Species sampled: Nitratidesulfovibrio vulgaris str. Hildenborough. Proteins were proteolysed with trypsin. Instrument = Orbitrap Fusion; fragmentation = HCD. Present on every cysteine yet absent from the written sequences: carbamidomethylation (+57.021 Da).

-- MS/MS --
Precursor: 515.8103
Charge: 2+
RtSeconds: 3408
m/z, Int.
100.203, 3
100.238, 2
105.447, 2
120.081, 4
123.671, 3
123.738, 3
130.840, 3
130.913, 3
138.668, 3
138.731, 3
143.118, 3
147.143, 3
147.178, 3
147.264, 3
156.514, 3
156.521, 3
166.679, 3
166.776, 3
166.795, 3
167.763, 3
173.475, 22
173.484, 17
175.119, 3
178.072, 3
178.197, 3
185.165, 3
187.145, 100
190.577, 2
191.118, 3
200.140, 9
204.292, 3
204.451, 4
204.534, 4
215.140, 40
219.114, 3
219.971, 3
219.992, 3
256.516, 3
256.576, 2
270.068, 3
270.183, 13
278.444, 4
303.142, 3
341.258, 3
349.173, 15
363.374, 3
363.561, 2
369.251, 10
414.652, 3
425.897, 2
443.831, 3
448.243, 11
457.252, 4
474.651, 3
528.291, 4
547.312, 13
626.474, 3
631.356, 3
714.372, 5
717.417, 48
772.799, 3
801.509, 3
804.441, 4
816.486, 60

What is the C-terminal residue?
Lysine (K).

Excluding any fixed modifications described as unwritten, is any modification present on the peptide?
No.

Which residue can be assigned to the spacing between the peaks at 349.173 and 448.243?
The residue matching the gap of 99.070 is valine (V), residue mass 99.068.

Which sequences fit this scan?
* TLVGIVVSDK [almost certain]

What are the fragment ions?
187.15 a(2); 215.14 b(2); 270.18 int LVG; 349.17 y(3); 369.25 int VGIV; 448.24 y(4); 547.31 y(5); 717.42 y(7); 816.49 y(8)

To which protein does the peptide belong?
Small ribosomal subunit protein uS17 (rpsQ, Q72CH1), residues 12 to 21.